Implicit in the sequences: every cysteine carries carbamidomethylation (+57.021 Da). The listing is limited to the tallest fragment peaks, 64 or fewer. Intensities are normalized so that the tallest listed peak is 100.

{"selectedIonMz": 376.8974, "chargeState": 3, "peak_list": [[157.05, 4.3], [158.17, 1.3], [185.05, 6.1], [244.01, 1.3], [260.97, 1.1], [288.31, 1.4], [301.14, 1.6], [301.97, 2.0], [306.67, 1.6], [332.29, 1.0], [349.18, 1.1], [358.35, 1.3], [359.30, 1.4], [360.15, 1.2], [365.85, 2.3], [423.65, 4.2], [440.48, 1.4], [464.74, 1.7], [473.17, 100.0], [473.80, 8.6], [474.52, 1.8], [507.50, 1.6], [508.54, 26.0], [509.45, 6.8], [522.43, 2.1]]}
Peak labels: [(365.85, "y6(2+)"), (423.65, "y7(2+)"), (473.17, "y8(2+)"), (508.54, "y9(2+)"), (185.05, "b2"), (157.05, "a2")]
Rank 1: LAVDKWGIVK
Conf.: 99%
Other possibilities: none found
Chemical formula: C54H89N13O13
Monoisotopic mass: 1127.6703 Da
Intensity explained: 78%
Bonds covered: 4 of 9
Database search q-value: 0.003
Protein match: Os05g0100800 protein (Os05g0100800, Q9FW37)
Protein's organism: Oryza sativa
Neutral mass: 1127.670 Da
Residues the ladder does not order: K5-K10

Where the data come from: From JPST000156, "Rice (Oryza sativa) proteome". This sample is of Oryza sativa origin. Experimental condition: material: undifferentiated cultured cells; extract: tryptic digest. Digested with trypsin. The mass spectrometer used for acquisition was LTQ Orbitrap. Expect fragment mass errors of up to 0.5 m/z.